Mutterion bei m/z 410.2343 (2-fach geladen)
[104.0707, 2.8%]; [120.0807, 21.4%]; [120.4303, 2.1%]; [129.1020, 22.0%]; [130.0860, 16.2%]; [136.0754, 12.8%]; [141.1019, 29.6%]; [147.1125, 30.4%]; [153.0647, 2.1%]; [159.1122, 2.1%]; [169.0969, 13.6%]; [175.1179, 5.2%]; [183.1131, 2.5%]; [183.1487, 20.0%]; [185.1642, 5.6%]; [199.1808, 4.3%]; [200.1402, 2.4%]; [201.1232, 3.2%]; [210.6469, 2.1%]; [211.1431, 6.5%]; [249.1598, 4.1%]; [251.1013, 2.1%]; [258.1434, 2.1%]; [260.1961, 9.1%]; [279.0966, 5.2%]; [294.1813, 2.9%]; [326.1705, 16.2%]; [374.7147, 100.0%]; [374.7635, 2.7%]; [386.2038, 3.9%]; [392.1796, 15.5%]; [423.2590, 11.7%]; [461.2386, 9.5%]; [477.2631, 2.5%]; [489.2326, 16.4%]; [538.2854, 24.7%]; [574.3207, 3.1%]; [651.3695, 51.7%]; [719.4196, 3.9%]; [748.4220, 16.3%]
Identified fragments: 147.11: y1 | 260.20: y2 | 423.26: y3 | 538.29: y4 | 651.37: y5 | 748.42: y6 | 374.71: y6 2+ | 169.10: b2 | 129.10: y1-H2O | 130.09: y1-NH3 | 141.10: a2 | 183.15: int. PL-CO | 211.14: int. PL | 251.10: int. DY-CO | 279.10: int. DY | 326.17: int. PLD | 392.18: int. LDY | 489.23: int. PLDY | 136.08: immonium Y
Candidates, best first:
  APLDYIK (firm)
Modified residues: none; Molecular formula: C39H62N8O11; Theoretical neutral mass: 818.4538 Da; Error: +0.3 ppm; Intensity explained: 82%; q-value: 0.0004; Source protein: Trafficking protein particle complex subunit 13 (AXG93_2865s1020, A0A176W7Q9); Residues: 123-129; Species: Marchantia polymorpha; Neutral mass: 818.454 Da; Stretches of unproven order: none

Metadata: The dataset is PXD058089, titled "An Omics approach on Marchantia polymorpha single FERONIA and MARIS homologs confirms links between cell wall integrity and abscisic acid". Taxon: Marchantia polymorpha. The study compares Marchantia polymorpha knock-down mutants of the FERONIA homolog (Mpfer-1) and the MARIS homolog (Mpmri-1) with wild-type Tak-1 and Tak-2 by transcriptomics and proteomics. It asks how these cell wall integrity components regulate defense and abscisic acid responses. Sample details: run type: fraction series; material: thallus with rhizoids; pooled conditions: Tak-1, Tak-2, Mpfer-1, Mpmri-1; extract: strong cation exchange fractionation; fraction: SCX fraction 6. enzyme=trypsin. Acquisition: HCD on Q Exactive Plus.